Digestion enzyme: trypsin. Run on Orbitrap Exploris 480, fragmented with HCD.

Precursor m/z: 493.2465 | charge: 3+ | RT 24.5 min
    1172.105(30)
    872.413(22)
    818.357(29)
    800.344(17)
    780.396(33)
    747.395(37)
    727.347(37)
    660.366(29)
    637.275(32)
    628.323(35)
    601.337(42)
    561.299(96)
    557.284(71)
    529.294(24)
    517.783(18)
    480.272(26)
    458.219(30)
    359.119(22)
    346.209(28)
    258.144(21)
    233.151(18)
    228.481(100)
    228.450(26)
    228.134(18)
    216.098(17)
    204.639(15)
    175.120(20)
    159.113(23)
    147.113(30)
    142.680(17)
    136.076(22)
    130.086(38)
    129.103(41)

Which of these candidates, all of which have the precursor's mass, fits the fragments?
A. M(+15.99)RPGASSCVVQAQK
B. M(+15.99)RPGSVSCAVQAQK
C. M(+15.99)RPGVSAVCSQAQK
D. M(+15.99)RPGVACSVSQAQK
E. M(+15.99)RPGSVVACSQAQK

Answer: D

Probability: 0.99
Peak labels: y1 = 147.113; y3 = 346.209; y5 = 561.299; y6 = 660.366; y7 = 747.395; b4 = 458.219; b5 = 557.284; b6 = 628.323; b8 = 818.357; y1-H2O = 129.103; y1-NH3 = 130.086; y2-NH3 = 258.144; b8-H2O = 800.344; a5 = 529.294; int. SQ = 216.098; int. GVA = 228.134